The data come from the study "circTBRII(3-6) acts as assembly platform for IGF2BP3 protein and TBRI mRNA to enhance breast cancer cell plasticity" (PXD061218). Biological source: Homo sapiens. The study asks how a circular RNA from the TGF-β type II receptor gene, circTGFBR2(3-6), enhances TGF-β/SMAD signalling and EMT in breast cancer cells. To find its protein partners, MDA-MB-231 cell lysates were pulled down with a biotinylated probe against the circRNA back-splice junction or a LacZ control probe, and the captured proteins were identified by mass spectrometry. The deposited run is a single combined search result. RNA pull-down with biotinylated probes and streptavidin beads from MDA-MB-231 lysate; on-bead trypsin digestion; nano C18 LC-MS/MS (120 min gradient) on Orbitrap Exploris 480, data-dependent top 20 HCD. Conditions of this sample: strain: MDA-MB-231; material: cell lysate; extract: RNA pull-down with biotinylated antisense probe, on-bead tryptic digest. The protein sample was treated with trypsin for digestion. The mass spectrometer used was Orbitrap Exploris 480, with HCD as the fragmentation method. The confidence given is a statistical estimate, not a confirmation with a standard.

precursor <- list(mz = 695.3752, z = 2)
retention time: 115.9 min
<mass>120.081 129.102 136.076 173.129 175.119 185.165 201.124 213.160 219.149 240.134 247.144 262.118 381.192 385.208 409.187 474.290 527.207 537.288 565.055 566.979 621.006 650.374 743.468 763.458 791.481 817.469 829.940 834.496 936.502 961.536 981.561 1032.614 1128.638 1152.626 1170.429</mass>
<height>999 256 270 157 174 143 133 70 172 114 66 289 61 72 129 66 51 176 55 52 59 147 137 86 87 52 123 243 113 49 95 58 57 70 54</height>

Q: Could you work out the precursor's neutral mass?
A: 1388.736 Da, obtained as 2 × (m/z − 1.00728).

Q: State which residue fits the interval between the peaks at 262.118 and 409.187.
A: The residue mass of phenylalanine (F) is 147.068, which matches the gap of 147.069.

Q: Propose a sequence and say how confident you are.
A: FNFFALLPHQR - 99%

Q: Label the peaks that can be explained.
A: 120.081 = F immonium | 175.119 = y1 | 262.118 = b2 | 381.192 = a3 | 409.187 = b3 | 537.288 = y4 | 650.374 = y5 | 763.458 = y6 | 817.469 = y7-NH3 | 834.496 = y7 | 981.561 = y8 | 1128.638 = y9

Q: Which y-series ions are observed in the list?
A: y1, y4, y5, y6, y7, y8 and y9.

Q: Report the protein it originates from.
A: Protein arginine methyltransferase NDUFAF7, mitochondrial (NDUFAF7, Q7L592), residues 402 to 412.

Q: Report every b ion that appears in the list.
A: b2 and b3.

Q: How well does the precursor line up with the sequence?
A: From the calculated m/z, 695.3749, an error of +0.4 ppm follows.